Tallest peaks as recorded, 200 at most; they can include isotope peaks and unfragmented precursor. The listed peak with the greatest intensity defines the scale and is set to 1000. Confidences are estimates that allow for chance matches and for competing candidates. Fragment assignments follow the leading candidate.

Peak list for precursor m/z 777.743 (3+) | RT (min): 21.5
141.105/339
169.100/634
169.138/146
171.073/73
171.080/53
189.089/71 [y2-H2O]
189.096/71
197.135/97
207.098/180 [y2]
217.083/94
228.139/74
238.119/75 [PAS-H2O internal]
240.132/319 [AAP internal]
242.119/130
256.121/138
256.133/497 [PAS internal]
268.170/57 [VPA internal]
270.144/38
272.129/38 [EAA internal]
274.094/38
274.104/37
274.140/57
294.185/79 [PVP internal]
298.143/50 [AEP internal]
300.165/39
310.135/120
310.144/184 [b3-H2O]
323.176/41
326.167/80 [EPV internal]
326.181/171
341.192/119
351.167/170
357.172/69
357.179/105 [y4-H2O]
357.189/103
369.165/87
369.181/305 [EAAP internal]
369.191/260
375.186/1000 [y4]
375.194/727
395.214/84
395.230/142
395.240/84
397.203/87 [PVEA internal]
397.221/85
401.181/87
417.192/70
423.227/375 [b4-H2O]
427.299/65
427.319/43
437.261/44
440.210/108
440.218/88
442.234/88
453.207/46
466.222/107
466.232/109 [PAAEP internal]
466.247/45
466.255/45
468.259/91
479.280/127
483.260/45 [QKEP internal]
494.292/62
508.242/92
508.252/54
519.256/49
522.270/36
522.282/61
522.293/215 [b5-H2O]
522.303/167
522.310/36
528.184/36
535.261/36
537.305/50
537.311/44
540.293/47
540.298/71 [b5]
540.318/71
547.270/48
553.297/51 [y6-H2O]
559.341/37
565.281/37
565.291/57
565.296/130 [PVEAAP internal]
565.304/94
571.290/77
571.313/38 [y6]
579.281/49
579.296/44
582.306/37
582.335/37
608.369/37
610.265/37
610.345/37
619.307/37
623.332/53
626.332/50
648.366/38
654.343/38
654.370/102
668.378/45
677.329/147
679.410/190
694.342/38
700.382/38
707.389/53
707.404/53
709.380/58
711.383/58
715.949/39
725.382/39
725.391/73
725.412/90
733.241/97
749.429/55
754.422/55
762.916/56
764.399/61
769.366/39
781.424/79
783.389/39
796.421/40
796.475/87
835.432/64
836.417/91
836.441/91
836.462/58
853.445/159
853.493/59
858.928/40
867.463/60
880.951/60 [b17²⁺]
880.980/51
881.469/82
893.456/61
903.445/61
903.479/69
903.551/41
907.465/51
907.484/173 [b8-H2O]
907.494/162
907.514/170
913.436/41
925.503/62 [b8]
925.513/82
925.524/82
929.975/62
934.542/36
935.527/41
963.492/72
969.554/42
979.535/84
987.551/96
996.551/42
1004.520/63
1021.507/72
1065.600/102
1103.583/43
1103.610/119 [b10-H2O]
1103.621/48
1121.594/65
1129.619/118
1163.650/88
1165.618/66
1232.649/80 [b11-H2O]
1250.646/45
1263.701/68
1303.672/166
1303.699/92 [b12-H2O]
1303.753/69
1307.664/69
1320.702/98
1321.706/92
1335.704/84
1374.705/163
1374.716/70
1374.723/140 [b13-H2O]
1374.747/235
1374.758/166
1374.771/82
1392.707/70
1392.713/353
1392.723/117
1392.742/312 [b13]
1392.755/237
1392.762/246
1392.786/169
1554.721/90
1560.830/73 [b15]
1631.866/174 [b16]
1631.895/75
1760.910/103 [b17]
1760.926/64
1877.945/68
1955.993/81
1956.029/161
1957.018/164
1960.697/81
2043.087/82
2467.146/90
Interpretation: EPTLVQKEPVEAAPAAEPVPAST (fairly high)
Modifications: none; Elemental formula: C103H167N25O36; Backbone bonds with an ion: 8 of 22; Species: Homo sapiens; Neutral mass: 2330.207 Da; Order not shown by the fragments: E1-V5, Q6-E8, P9-A13, P14-A15, P18-V19, P20-A21, S22-T23

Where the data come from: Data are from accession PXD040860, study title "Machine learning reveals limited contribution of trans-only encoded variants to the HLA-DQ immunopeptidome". The sample material stems from Homo sapiens. Sample conditions: run type: fraction series; strain: IHW09100; material: HLA-homozygous B lymphoblastoid cells; medium: RPMI with 15% fetal bovine serum and sodium pyruvate; extract: HLA-DQ-bound peptides (SPVL3 antibody affinity eluate); fraction: RP-HPLC fraction 19. Which protease was used? None; the peptides were measured undigested. Instrument = TripleTOF 5600.